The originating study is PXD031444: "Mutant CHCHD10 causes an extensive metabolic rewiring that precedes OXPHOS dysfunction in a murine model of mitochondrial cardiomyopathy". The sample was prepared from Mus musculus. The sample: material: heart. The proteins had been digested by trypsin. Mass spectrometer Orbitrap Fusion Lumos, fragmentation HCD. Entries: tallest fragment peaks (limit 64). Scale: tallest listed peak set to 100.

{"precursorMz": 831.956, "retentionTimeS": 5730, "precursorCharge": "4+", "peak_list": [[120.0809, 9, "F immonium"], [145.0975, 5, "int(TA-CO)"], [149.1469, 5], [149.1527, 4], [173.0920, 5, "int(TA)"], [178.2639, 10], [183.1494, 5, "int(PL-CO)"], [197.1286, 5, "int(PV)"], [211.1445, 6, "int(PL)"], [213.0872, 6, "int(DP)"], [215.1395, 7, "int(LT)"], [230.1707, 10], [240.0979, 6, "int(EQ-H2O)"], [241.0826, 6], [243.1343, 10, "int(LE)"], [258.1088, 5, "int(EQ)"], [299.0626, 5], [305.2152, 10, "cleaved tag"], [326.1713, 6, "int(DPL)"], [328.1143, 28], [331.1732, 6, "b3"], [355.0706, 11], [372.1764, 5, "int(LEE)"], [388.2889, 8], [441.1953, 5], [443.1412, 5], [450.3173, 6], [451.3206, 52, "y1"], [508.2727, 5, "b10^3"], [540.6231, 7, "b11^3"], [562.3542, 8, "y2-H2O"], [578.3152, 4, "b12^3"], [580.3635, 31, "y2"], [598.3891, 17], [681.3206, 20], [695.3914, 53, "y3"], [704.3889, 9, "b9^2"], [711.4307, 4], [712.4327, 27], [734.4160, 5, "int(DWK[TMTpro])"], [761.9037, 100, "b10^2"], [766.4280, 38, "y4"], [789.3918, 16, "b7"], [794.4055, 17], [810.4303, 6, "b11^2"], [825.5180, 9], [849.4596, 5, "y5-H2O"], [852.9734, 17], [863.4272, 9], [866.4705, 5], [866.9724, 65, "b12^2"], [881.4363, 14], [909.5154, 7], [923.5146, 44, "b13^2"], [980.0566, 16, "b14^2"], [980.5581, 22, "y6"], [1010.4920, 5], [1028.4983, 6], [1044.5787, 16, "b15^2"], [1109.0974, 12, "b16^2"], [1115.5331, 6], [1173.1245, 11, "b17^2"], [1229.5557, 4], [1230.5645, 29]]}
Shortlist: {"SSRPVFDWK[TMTpro]DPLILEEQLTADEK[TMTpro]": 0.99}
PTMs: a TMTpro tag on K9 and a TMTpro tag on K23; Theoretical neutral mass: 3323.7899 Da; Intensity explained: 68%; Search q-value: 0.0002; From protein: Glutaryl-CoA dehydrogenase, mitochondrial (Gcdh, Q60759); Position in protein: 43-65; Organism: Mus musculus; Measured neutral mass: 3323.795 Da